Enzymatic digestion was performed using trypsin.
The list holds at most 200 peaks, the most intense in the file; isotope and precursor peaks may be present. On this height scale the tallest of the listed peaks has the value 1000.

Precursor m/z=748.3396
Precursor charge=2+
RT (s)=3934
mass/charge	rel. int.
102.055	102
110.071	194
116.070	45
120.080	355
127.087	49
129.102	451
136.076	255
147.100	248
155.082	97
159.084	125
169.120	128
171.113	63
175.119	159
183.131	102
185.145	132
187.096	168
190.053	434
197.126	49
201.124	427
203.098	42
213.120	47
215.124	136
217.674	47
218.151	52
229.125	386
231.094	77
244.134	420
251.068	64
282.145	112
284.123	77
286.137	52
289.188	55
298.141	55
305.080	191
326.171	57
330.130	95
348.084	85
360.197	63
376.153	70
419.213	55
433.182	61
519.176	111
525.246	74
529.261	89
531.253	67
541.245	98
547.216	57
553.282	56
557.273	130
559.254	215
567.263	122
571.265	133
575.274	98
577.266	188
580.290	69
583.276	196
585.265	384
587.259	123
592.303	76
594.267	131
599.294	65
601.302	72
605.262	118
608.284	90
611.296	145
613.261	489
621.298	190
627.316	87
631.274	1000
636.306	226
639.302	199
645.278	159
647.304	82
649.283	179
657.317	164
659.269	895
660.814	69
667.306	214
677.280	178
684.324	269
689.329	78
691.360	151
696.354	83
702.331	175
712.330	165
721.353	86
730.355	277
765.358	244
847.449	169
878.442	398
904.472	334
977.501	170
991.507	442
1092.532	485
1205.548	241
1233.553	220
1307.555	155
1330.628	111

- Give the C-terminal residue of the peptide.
  Arginine (R).

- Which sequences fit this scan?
  (ac)-M(ox)DVDVLEEFANR 99%

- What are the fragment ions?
  102.055 is immonium E, 120.080 is immonium F, 175.119 is y1, 190.053 is b1, 305.080 is b2, 360.197 is y3, 376.153 is a3, 519.176 is b4, 636.306 is y5, 765.358 is y6, 878.442 is y7, 977.501 is y8, 1092.532 is y9

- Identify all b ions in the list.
  b1, b2 and b4.

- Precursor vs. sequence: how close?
  -0.9 ppm, based on a calculated m/z of 748.3403.